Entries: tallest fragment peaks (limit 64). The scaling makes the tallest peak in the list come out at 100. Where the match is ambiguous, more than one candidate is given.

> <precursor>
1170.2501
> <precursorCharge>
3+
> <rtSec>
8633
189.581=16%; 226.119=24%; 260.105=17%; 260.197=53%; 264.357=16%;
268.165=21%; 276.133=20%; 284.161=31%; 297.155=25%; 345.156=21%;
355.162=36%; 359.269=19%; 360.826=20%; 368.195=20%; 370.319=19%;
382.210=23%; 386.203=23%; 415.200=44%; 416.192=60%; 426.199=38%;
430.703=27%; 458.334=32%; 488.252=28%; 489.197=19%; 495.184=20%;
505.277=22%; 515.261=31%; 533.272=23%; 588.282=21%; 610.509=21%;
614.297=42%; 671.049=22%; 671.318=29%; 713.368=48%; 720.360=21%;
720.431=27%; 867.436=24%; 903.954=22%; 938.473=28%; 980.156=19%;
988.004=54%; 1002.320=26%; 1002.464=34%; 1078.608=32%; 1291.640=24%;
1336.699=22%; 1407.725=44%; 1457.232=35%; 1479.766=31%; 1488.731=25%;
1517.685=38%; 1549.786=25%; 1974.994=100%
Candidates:
1) FGVSAAPAVM[Oxidation]AGAVM[Oxidation]AAPAGEAAAAEEKTEFDVVLK, probable, 90%
Chemical formula: C154H246N38O51S2
Source protein: Large ribosomal subunit protein bL12 (rplL, Q8KG16)
Position in protein: 30-65
Taxon: Chlorobaculum tepidum
Annotated peaks:
ion	m/z
y19	1974.994
y19++	988.004
y2	260.197
y12	1407.725
int PAVM[Oxidation]	415.200
b32-NH3++	1517.685
int PAGEA	426.199
int PAGE	355.162
y9	1078.608
y4	458.334
b6-H2O	515.261
y6	720.431
y14	1549.786
int APAG	297.155
y30++	1488.731
int PAG	226.119
b6	533.272
y11	1336.699
y17++	903.954
a6	505.277
int PAV	268.165
y3	359.269

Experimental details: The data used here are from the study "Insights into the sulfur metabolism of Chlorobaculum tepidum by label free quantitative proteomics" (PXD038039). The sample was sourced from Chlorobaculum tepidum TLS. Sample details: material: whole cell lysate; time: 20 hours post incubation. The digest was prepared with trypsin. Which fragmentation method? HCD.